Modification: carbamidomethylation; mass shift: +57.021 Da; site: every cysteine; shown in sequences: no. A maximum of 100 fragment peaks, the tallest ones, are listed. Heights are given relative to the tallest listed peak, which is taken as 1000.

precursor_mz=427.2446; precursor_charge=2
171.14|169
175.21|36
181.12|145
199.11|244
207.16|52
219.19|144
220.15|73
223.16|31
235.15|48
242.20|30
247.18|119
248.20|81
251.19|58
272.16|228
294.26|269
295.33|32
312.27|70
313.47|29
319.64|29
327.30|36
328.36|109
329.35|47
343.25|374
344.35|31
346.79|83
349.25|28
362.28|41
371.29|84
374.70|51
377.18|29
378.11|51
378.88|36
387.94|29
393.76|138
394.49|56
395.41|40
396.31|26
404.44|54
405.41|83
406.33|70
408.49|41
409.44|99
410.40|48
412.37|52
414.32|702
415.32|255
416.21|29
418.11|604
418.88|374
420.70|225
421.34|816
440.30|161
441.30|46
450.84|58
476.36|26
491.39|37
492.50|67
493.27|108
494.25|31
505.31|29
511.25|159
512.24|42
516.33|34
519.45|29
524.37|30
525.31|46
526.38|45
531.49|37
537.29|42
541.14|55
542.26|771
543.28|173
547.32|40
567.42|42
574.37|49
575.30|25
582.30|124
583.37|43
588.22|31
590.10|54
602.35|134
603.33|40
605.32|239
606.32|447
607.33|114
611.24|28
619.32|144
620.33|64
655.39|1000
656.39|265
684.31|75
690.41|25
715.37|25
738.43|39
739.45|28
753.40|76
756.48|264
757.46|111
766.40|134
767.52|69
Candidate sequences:
1. PTLQAAPR	90%
Elemental formula: C37H64N12O11
Calculated mass: 852.4818 Da
Explained intensity: 53%
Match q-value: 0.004
Fragment matches: 171.14 is a2; 175.21 is y1; 181.12 is b2-H2O; 199.11 is b2; 272.16 is y2; 294.26 is b3-H2O; 312.27 is b3; 328.36 is y6^2; 343.25 is y3; 414.32 is y4; 415.32 is y4 13C; 418.11 is precursor-H2O^2; 440.30 is b4; 441.30 is b4 13C; 493.27 is b5-H2O; 511.25 is b5; 512.24 is b5 13C; 525.31 is y5-NH3; 542.26 is y5; 543.28 is y5 13C; 582.30 is b6; 583.37 is b6 13C; 655.39 is y6; 656.39 is y6 13C; 738.43 is y7-H2O; 756.48 is y7; 757.46 is y7 13C

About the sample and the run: The sample comes from Magallana gigas. Proteolysis: trypsin. Expect fragment mass errors of up to 0.5 m/z.